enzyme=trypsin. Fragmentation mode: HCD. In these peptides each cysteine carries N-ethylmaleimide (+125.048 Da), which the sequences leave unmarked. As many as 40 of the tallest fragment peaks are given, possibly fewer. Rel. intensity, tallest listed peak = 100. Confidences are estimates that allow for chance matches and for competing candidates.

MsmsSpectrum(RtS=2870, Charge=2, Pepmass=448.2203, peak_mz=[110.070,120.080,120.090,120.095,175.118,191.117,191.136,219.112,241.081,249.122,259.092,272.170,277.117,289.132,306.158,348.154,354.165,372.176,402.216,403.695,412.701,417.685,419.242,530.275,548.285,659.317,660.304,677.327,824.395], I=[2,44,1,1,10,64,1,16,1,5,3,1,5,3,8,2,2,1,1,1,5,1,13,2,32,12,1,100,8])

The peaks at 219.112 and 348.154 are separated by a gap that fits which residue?
With a residue mass of 129.043, glutamate (E) matches the gap of 129.042.

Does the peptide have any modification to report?
The answer is no.

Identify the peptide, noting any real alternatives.
AFEELMR (prob. 99%)

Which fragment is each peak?
120.080 [Imm-F], 175.118 [y1], 191.117 [a2], 219.112 [b2], 241.081 [int(EE-18)], 249.122 [int(FE-28)], 259.092 [int(EE)], 277.117 [int(FE)], 289.132 [y2-17], 306.158 [y2], 348.154 [b3], 354.165 [int(EEL-18)], 372.176 [int(EEL)], 402.216 [y3-17], 403.695 [y6-18^2+], 412.701 [y6^2+], 419.242 [y3], 530.275 [y4-18], 548.285 [y4], 659.317 [y5-18], 660.304 [y5-17], 677.327 [y5], 824.395 [y6]

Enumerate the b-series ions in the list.
b2 and b3.